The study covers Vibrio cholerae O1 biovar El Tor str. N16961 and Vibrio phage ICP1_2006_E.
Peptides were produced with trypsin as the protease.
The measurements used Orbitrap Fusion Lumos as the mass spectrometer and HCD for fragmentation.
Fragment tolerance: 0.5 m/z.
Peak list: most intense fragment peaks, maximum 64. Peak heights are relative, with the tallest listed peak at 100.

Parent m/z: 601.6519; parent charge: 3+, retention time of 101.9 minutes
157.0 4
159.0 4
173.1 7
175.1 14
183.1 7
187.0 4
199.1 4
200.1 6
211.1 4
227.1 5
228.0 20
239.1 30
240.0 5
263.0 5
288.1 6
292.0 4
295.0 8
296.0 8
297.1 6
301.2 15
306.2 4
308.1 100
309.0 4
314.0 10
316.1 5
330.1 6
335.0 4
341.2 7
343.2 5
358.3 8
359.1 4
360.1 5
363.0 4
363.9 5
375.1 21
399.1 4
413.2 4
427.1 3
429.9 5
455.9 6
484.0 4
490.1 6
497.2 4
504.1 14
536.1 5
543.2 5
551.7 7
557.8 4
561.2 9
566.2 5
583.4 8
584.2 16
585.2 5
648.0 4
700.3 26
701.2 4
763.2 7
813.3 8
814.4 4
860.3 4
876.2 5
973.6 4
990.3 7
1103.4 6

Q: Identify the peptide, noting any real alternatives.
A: LNFDASDLNIVPESIR, firm

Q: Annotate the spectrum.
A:
- y1, 175.1
- y2, 288.1
- y4, 504.1
- y5^2, 301.2
- y6, 700.3
- y7, 813.3
- b2, 228.0
- b4, 490.1
- b5, 561.2
- b7, 763.2
- b8, 876.2
- b9, 990.3
- b10, 1103.4
- y5-17, 584.2
- a2, 200.1
- y3 or b3, 375.1
- y5-17 isotope, 585.2
- y6 isotope, 701.2
- y7 isotope, 814.4

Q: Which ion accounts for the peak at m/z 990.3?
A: m/z 990.3 is labelled b9, which refers to the first 9 residues (LNFDASDLN), charge 1+.